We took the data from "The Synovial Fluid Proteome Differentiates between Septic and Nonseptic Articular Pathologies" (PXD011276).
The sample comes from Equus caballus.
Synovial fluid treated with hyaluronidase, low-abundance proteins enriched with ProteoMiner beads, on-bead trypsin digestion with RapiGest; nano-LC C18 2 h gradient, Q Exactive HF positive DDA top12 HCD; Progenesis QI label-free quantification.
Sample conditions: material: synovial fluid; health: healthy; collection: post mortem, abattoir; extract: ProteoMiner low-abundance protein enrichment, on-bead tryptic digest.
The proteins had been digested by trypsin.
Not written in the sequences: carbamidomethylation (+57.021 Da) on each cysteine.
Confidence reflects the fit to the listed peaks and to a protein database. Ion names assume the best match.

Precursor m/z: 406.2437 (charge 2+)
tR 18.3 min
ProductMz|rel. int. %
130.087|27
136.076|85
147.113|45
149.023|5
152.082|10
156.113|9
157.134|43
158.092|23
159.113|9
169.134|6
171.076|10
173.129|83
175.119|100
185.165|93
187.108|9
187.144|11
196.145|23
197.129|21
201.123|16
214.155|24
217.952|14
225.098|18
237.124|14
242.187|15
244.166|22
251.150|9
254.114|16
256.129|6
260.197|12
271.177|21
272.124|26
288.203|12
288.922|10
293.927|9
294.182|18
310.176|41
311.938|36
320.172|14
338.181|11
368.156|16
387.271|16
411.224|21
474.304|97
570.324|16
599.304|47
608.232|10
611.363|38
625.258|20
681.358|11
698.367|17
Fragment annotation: y1-NH3+ at 158.092, a2+ at 173.129, y1+ at 175.119, b2+ at 201.123, y2-NH3+ at 271.177, y2+ at 288.203, b3-H2O+ at 320.172, b3+ at 338.181, y3+ at 387.271, y4+ at 474.304, y5+ at 611.363
Top hit: SLHSVIR, probability 0.98
Modifications: none
Precursor mass error: +2.0 ppm
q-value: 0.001
Taxon: Equus caballus
Precursor neutral mass: 810.473 Da
Order not shown by the fragments: S1-L2